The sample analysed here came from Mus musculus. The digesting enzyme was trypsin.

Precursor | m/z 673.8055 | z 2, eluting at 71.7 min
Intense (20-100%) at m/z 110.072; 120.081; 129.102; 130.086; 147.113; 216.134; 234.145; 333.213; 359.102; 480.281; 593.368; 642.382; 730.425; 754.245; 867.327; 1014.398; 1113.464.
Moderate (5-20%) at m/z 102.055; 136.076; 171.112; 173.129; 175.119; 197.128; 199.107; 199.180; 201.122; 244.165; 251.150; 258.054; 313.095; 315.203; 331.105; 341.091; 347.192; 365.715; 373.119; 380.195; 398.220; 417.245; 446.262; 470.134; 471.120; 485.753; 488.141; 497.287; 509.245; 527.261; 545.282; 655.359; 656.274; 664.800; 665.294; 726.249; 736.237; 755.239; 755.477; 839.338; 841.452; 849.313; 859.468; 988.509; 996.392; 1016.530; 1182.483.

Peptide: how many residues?
11 residues long.

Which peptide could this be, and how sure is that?
C[Carbamidomethyl]N[Ammonia-loss]TEEHIFVSK (confidence 0.90)

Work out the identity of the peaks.
mz,ion
102.055,immonium E
110.072,immonium H
120.081,immonium F
129.102,y1-H2O
130.086,y1-NH3
147.113,y1
216.134,y2-H2O
234.145,y2
251.150,int. HI
258.054,b2
315.203,y3-H2O
331.105,a3
333.213,y3
341.091,b3-H2O
359.102,b3
365.715,y6++
380.195,int. EHI
398.220,int. HIF
470.134,b4-H2O
471.120,b4-NH3
480.281,y4
485.753,y8-H2O++
488.141,b4
497.287,int. HIFV
527.261,int. EHIF
545.282,y9++
593.368,y5
664.800,parent-H2O++
665.294,parent-NH3++
726.249,a6
730.425,y6
736.237,b6-H2O
754.245,b6
839.338,a7
841.452,y7-H2O
849.313,b7-H2O
859.468,y7
867.327,b7
988.509,y8
996.392,b8-H2O
1014.398,b8
1113.464,b9
1182.483,b10-H2O

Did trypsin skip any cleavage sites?
Count: 0.